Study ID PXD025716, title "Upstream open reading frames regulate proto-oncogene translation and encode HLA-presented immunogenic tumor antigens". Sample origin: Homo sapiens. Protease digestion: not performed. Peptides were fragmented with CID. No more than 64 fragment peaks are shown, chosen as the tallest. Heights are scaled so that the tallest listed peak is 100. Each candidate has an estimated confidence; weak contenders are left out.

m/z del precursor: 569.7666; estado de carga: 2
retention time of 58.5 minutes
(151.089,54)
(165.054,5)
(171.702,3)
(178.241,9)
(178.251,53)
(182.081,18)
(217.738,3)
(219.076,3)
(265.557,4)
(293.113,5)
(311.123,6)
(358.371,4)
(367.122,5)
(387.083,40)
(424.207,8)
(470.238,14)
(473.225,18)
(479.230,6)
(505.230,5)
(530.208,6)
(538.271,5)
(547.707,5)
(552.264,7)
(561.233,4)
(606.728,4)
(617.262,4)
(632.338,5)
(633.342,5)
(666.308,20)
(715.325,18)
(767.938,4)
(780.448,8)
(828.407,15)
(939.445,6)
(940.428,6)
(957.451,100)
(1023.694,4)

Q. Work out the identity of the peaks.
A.
* 182.08 = y1
* 311.12 = y2
* 424.21 = y3
* 552.26 = y4
* 666.31 = y5
* 473.23 = b4
* 715.33 = b6
* 828.41 = b7
* 957.45 = b8
* 293.11 = y2-H2O
* 939.45 = b8-H2O
* 940.43 = b8-NH3

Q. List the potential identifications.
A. TELENQLEY (confident)